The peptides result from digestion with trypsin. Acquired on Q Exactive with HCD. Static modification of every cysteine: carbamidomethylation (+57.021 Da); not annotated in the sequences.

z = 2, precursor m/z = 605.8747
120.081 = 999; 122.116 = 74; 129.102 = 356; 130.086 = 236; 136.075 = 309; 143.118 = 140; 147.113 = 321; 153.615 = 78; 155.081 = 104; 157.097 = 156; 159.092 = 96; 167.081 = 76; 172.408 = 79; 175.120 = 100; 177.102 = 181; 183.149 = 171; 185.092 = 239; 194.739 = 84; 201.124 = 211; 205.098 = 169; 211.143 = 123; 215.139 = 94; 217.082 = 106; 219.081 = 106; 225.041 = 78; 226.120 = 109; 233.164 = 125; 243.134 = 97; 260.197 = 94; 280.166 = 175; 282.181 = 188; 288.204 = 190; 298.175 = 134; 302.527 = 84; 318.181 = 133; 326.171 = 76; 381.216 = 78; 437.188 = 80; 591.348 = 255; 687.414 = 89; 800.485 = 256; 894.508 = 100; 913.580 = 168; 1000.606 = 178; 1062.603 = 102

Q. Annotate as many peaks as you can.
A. {"y1-H2O": 129.102, "y1": 147.113, "y7": 800.485, "y1-NH3": 130.086, "y9": 1000.606, "b3-H2O": 280.166, "a2": 183.149, "y8": 913.580, "b3": 298.175, "b2": 211.143, "y2": 260.197, "y6": 687.414}

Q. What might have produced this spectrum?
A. LPSILNALEIK
How sure: 99%
Runners-up: none

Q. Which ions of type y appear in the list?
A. y1, y2, y6, y7, y8 and y9.

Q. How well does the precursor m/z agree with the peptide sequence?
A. The calculated m/z comes out at 605.8739, for an error of +1.3 ppm.

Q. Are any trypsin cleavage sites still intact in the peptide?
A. Zero missed sites.